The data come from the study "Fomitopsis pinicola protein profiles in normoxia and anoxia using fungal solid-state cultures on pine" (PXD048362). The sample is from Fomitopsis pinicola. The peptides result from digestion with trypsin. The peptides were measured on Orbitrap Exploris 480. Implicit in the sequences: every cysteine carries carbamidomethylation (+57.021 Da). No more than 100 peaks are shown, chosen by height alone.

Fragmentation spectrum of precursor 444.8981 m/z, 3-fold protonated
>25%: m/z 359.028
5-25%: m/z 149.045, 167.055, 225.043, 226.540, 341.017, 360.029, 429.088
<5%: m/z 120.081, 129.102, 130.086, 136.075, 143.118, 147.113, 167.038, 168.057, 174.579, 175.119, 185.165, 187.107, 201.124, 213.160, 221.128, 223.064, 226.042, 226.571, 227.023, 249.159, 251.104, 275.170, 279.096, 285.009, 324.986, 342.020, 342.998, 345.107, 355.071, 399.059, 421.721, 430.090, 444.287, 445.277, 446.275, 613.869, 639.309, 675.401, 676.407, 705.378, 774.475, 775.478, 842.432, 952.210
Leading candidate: VDYLHSELTQK (0.60) or anything else (0.40)
Precursor neutral mass: 1331.672 Da
Matched peaks: 129.102 y1-H2O, 136.075 immonium Y, 147.113 y1, 421.721 y7(2+), 187.107 a2, 842.432 y7, 705.378 y6, 275.170 y2, 130.086 y1-NH3